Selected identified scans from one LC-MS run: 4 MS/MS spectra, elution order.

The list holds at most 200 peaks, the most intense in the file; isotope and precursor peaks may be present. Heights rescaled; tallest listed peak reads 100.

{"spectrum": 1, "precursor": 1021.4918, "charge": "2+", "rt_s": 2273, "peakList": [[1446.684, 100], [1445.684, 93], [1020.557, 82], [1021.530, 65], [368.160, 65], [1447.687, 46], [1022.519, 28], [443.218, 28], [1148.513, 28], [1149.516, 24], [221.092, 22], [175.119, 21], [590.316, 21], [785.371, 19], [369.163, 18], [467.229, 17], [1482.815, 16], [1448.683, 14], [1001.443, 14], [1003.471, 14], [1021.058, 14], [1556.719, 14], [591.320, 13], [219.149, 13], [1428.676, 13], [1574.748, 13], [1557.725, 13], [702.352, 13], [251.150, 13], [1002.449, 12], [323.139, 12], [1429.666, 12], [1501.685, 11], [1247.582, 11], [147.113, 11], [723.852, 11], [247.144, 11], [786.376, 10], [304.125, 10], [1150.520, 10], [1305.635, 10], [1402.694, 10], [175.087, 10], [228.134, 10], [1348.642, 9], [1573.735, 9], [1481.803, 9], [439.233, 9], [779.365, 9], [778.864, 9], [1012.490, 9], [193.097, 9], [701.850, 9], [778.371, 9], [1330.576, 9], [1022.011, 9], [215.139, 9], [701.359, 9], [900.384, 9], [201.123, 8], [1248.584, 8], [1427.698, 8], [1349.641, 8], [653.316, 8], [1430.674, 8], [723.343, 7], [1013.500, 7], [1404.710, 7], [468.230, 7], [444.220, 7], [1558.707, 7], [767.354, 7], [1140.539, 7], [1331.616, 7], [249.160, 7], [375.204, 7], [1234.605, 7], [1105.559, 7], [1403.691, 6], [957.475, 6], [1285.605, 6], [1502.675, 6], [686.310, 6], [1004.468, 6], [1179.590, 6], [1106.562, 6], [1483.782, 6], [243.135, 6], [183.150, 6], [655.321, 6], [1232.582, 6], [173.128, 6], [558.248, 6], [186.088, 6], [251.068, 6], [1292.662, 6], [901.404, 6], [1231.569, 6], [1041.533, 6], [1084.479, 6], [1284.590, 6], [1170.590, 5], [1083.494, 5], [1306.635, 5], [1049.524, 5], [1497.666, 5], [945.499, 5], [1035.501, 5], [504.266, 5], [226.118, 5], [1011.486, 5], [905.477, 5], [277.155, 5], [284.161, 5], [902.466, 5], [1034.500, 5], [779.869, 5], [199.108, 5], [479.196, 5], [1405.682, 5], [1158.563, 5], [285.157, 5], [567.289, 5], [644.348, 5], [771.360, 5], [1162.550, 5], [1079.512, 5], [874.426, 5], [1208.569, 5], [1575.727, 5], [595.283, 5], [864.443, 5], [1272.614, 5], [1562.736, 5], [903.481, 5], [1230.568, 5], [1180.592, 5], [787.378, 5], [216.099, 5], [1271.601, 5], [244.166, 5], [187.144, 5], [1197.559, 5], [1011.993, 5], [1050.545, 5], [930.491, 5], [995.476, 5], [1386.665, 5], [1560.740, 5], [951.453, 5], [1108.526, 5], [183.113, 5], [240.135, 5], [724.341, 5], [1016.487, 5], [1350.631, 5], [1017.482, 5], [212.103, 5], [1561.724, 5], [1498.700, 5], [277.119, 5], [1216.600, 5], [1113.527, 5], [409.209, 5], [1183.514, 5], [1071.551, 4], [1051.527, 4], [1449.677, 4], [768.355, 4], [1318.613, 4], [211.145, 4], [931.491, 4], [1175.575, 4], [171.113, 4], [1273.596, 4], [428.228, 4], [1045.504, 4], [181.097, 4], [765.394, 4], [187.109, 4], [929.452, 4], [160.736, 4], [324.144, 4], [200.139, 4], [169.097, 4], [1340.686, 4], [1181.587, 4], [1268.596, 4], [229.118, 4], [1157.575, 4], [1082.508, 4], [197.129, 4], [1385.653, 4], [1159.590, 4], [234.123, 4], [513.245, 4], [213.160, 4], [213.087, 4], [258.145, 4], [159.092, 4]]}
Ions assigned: 175.119 -> y1; 443.218 -> y3; 558.248 -> y4; 686.310 -> y5; 785.371 -> y6; 1001.443 -> y8; 1148.513 -> y9; 1247.582 -> y10; 1348.642 -> y11; 1445.684 -> y12; 723.343 -> y12(2+); 1573.735 -> y13; 221.092 -> b2; 368.160 -> b3; 467.229 -> b4; 595.283 -> b5; 767.354 -> y6-H2O; 1230.568 -> y10-NH3; 1331.616 -> y11-NH3; 1556.719 -> y13-NH3; 778.371 -> y13-H2O(2+); 193.097 -> a2; 439.233 -> a4; 567.289 -> a5; 1011.486 -> precursor-H2O(2+); 375.204 -> internal-FVQ; 369.163 -> b3 iso1; 444.220 -> y3 iso1; 468.230 -> b4 iso1; 723.852 -> y12(2+) iso1; 768.355 -> y6-H2O iso1; 786.376 -> y6 iso1; 787.378 -> y6 iso2; 1002.449 -> y8 iso1; 1011.993 -> precursor-H2O(2+) iso1; 1012.490 -> precursor-H2O(2+) iso2; 1149.516 -> y9 iso1; 1150.520 -> y9 iso2; 1231.569 -> y10-NH3 iso1; 1232.582 -> y10-NH3 iso2; 1248.584 -> y10 iso1; 1349.641 -> y11 iso1; 1446.684 -> y12 iso1; 1447.687 -> y12 iso2; 1448.683 -> y12 iso3; 1557.725 -> y13-NH3 iso1; 1574.748 -> y13 iso1
First choice: GYFVQPTVFTDVQDHMR isolated at M+2 (99%)
Calculated monoisotopic mass: 2038.9571 Da; Residues the ladder does not order: G1-Y2, T10-D11, H15-M16

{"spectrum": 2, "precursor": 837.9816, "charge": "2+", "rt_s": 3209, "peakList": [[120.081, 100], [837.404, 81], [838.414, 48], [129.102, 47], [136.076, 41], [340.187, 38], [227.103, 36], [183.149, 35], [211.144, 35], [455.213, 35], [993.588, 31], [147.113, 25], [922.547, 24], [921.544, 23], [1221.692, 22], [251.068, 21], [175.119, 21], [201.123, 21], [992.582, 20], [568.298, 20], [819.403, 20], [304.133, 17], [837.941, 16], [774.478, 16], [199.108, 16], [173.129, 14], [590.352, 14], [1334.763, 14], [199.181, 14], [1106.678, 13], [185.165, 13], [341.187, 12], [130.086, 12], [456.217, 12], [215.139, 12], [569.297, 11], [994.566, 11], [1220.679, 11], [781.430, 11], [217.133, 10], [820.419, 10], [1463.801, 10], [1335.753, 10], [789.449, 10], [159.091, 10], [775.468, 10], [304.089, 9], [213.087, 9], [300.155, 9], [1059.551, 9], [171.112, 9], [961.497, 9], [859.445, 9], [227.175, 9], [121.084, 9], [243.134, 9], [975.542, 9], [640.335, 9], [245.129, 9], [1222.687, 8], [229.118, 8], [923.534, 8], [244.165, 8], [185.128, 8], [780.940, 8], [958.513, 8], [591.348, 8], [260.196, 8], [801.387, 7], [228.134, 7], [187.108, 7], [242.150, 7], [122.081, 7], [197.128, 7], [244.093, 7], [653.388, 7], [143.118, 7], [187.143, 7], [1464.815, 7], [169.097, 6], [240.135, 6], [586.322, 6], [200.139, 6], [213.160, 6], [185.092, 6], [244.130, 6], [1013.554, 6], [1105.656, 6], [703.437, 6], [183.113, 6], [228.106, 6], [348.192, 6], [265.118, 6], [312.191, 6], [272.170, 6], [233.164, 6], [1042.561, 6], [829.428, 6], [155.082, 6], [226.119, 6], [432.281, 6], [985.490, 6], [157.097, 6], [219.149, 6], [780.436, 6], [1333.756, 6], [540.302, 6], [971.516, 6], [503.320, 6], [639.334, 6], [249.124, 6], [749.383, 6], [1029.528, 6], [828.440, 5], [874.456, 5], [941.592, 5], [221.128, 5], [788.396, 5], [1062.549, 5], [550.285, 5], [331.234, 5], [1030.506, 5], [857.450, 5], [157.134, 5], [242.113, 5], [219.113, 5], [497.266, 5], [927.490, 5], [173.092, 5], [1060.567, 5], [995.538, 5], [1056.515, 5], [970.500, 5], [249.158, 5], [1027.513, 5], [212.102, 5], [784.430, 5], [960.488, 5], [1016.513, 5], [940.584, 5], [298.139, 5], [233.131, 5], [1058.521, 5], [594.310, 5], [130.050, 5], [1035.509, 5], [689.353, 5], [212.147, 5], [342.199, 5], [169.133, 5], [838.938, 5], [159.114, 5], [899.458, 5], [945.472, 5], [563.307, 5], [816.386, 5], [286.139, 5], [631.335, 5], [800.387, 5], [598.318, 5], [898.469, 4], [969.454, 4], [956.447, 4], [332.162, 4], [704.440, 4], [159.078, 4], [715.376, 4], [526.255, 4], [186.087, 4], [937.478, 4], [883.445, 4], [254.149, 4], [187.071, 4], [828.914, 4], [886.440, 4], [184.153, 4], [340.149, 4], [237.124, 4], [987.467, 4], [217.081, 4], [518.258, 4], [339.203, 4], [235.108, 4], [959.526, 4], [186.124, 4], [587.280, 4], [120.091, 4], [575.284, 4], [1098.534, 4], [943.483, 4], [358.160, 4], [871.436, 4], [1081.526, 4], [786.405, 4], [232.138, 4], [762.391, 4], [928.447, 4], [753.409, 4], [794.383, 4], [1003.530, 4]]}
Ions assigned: 147.113 -> y1; 260.196 -> y2; 331.234 -> y3; 432.281 -> y4; 503.320 -> y5; 590.352 -> y6; 703.437 -> y7; 774.478 -> y8; 921.544 -> y9; 992.582 -> y10; 1105.656 -> y11; 1220.679 -> y12; 1333.756 -> y13; 780.436 -> y15(2+); 211.144 -> b2; 340.187 -> b3; 568.298 -> b5; 129.102 -> y1-H2O; 130.086 -> y1-NH3; 975.542 -> y10-NH3; 550.285 -> b5-H2O; 183.149 -> a2; 312.191 -> a3; 540.302 -> a5; 226.119 -> internal-ATA-H2O; 244.130 -> internal-ATA; 300.155 -> internal-DLA; 340.149 -> internal-ELD-H2O; 342.199 -> internal-LDL; 358.160 -> internal-ELD; 455.213 -> internal-PELD; 639.334 -> internal-PELDLA; 120.081 -> Imm-F; 121.084 -> Imm-F iso1; 184.153 -> a2 iso1; 212.147 -> b2 iso1; 341.187 -> b3 iso1; 456.217 -> internal-PELD iso1; 569.297 -> b5 iso1; 640.335 -> internal-PELDLA iso1; 704.440 -> y7 iso1; 780.940 -> y15(2+) iso1; 922.547 -> y9 iso1; 993.588 -> y10 iso1; 1221.692 -> y12 iso1; 1222.687 -> y12 iso2; 1334.763 -> y13 iso1
First choice: LPELDLAFAISATALK isolated at M+2 (99%)
Calculated monoisotopic mass: 1671.9447 Da; Residues the ladder does not order: none

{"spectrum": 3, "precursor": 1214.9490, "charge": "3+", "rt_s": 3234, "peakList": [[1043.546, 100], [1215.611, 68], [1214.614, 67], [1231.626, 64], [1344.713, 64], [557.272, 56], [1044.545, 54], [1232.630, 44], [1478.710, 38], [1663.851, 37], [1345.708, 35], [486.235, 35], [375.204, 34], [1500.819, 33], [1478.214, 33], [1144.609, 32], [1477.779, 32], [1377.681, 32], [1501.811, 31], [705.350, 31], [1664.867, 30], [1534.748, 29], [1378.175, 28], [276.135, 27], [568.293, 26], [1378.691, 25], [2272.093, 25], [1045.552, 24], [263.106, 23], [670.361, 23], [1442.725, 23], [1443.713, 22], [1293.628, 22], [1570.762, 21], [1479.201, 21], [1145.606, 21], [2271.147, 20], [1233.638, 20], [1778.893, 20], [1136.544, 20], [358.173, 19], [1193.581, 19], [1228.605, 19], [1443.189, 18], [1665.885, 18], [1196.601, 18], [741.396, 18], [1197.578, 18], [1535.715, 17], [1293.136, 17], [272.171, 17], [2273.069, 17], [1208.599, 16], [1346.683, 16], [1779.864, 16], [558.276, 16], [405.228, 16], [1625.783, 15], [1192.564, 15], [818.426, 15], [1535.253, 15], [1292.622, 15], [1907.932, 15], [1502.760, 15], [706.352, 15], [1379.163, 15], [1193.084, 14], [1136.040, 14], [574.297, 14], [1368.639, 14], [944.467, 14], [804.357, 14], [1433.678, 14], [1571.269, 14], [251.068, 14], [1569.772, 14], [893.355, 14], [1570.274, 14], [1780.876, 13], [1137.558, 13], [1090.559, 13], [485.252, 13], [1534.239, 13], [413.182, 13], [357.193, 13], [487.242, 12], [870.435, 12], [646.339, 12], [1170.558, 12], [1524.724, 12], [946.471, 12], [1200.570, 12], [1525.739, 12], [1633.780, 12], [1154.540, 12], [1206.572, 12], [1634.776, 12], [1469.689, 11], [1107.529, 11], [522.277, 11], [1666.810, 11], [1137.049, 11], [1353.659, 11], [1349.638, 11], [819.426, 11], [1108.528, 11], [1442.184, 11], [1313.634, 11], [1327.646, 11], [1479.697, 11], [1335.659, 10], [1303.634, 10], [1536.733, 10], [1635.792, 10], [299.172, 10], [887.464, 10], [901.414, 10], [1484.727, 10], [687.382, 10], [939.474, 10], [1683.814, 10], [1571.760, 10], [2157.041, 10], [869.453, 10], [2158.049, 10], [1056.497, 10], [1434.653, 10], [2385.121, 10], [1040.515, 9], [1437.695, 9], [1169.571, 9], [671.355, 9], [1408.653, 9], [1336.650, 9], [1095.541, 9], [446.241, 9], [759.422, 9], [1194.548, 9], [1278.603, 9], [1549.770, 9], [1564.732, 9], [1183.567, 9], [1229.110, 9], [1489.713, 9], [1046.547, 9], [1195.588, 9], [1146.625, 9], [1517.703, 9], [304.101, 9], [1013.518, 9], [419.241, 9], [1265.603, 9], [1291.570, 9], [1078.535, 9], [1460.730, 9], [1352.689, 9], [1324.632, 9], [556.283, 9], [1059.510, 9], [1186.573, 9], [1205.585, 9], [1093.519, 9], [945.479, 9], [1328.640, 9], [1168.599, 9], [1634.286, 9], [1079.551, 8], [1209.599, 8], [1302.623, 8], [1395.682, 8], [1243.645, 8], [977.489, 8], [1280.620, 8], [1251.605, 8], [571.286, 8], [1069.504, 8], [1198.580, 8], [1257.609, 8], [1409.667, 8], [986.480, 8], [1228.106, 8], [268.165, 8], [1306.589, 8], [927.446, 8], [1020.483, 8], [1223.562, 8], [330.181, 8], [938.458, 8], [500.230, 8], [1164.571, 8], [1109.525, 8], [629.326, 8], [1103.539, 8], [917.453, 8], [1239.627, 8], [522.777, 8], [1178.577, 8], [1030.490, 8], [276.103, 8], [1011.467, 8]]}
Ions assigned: 405.228 -> y3; 568.293 -> y4; 705.350 -> y5; 818.426 -> y6; 1043.546 -> y8; 522.277 -> y8(2+); 1144.609 -> y9; 1231.626 -> y10; 1344.713 -> y11; 1500.819 -> y13; 1663.851 -> y14; 1778.893 -> y15; 2157.041 -> y18; 1107.529 -> y19(2+); 1136.040 -> y20(2+); 1228.106 -> y22(2+); 1292.622 -> y23(2+); 1377.681 -> y25(2+); 1442.184 -> y26(2+); 1534.239 -> y28(2+); 1569.772 -> y29(2+); 276.135 -> b2; 375.204 -> b3; 574.297 -> b5; 687.382 -> b6; 887.464 -> b8; 944.467 -> b9; 1183.567 -> y21-H2O(2+); 1433.678 -> y26-NH3(2+); 357.193 -> b3-H2O; 358.173 -> b3-NH3; 485.252 -> b4-H2O; 486.235 -> b4-NH3; 556.283 -> b5-H2O; 557.272 -> b5-NH3; 670.361 -> b6-NH3; 741.396 -> b7-NH3; 869.453 -> b8-H2O; 870.435 -> b8-NH3; 927.446 -> b9-NH3; 1168.599 -> b11-H2O; 1169.571 -> b11-NH3; 1239.627 -> b12-H2O; 1208.599 -> precursor-NH3(3+); 299.172 -> internal-VQA; 446.241 -> internal-FVQA; 487.242 -> b4-NH3 iso1; 522.777 -> y8(2+) iso1; 558.276 -> b5-NH3 iso1; 706.352 -> y5 iso1; 819.426 -> y6 iso1; 945.479 -> b9 iso1; 1044.545 -> y8 iso1; 1045.552 -> y8 iso2; 1046.547 -> y8 iso3; 1136.544 -> y20(2+) iso1; 1137.049 -> y20(2+) iso2; 1137.558 -> y20(2+) iso3; 1145.606 -> y9 iso1; 1228.605 -> y22(2+) iso1; 1229.110 -> y22(2+) iso2; 1232.630 -> y10 iso1; 1233.638 -> y10 iso2; 1345.708 -> y11 iso1; 1378.175 -> y25(2+) iso1; 1501.811 -> y13 iso1; 1534.748 -> y28(2+) iso1; 1535.253 -> y28(2+) iso2; 1570.274 -> y29(2+) iso1; 1664.867 -> y14 iso1; 1665.885 -> y14 iso2; 2158.049 -> y18 iso1
First choice: QFVQALAEGIEALGGSYQDYGVLSTPQLHYMVR isolated at M+2 (98%)
Calculated monoisotopic mass: 3639.8032 Da; Residues the ladder does not order: Q1-F2, A12-L13, S16-Q18, G21-V22, P26-Q27, M31-R33

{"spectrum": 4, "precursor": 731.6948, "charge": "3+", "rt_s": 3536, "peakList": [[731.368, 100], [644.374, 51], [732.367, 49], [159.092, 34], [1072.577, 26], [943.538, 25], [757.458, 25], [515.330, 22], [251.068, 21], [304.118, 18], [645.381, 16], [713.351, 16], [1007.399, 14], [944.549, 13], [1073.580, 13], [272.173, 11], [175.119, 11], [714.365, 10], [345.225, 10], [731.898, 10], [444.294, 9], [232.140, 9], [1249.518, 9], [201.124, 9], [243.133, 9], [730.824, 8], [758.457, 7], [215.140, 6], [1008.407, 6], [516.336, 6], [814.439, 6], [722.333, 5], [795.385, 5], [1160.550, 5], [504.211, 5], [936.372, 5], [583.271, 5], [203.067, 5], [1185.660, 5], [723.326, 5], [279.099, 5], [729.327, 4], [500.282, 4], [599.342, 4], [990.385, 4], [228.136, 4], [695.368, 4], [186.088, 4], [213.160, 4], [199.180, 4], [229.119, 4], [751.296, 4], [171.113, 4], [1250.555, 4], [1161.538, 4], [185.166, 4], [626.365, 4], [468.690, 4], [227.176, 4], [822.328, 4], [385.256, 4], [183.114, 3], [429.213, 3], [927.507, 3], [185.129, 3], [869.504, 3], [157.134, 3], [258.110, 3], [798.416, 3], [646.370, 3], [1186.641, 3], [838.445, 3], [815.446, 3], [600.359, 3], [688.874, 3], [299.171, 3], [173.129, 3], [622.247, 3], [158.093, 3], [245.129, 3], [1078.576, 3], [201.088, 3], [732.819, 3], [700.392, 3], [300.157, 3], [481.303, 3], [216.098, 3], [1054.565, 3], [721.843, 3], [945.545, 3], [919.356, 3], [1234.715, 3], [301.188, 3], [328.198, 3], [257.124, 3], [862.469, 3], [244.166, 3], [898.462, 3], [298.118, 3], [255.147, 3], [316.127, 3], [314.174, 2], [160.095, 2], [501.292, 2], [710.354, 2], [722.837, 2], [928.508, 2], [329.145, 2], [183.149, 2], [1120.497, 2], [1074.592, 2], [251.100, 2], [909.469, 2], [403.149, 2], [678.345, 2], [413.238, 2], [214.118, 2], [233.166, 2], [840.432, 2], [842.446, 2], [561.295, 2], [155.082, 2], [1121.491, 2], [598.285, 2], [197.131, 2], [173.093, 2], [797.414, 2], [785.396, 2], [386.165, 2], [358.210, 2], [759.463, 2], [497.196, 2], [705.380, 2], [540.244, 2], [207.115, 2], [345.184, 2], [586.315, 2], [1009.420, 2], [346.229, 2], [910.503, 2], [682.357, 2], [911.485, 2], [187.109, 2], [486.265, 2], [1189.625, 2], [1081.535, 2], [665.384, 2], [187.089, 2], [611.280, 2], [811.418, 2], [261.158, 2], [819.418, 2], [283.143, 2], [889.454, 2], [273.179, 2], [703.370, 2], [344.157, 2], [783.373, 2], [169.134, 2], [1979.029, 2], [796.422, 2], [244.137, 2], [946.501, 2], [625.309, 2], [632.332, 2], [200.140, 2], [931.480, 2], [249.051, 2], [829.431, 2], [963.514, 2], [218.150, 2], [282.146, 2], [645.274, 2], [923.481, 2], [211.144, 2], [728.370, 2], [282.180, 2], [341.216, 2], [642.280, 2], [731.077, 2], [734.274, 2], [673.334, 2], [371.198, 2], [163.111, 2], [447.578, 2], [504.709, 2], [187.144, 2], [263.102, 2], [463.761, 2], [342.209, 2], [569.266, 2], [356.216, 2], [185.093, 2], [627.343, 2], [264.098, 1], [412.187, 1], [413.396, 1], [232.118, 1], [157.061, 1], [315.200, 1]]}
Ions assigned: 175.119 -> y1; 232.140 -> y2; 345.225 -> y3; 444.294 -> y4; 515.330 -> y5; 644.374 -> y6; 757.458 -> y7; 943.538 -> y8; 1072.577 -> y9; 1185.660 -> y10; 279.099 -> b2; 622.247 -> b5; 751.296 -> b6; 822.328 -> b7; 936.372 -> b8; 1007.399 -> b9; 1120.497 -> b10; 158.093 -> y1-NH3; 328.198 -> y3-NH3; 626.365 -> y6-H2O; 627.343 -> y6-NH3; 314.174 -> y6-NH3(2+); 463.761 -> y8-NH3(2+); 1054.565 -> y9-H2O; 919.356 -> b8-NH3; 990.385 -> b9-NH3; 251.100 -> a2; 157.134 -> internal-AI-CO; 171.113 -> internal-AV; 173.093 -> internal-EA-CO; 185.129 -> internal-AI; 185.166 -> internal-VL-CO; 186.088 -> internal-AN; 201.088 -> internal-EA; 203.067 -> internal-DS; 213.160 -> internal-VL; 215.140 -> internal-IE-CO; 216.098 -> internal-SQ; 243.133 -> internal-IE; 257.124 -> internal-QQ; 258.110 -> internal-QE; 282.146 -> internal-EAV-H2O; 298.118 -> internal-EW-H2O; 299.171 -> internal-NAI; 300.157 -> internal-EAV; 316.127 -> internal-EW; 329.145 -> internal-QEA; 344.157 -> internal-SQQ; 386.165 -> internal-QQE; 413.238 -> internal-IEAV; 429.213 -> internal-IEW; 159.092 -> Imm-W; 160.095 -> Imm-W iso1; 244.137 -> internal-IE iso1; 346.229 -> y3 iso1; 516.336 -> y5 iso1; 645.381 -> y6 iso1; 758.457 -> y7 iso1; 759.463 -> y7 iso2; 944.549 -> y8 iso1; 945.545 -> y8 iso2; 1008.407 -> b9 iso1; 1073.580 -> y9 iso1; 1074.592 -> y9 iso2; 1121.491 -> b10 iso1
First choice: YDSQQEANAIEWIEAVLGR isolated at M+1 (99%)
Calculated monoisotopic mass: 2191.0546 Da; Residues the ladder does not order: Y1-D2, S3-Q5

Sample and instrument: The sample was taken from Pocillopora acuta. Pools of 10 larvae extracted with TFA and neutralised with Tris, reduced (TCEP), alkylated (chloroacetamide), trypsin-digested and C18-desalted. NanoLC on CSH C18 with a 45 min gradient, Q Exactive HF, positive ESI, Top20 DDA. The protease here was trypsin. MS instrument: Q Exactive HF | fragmentation: HCD.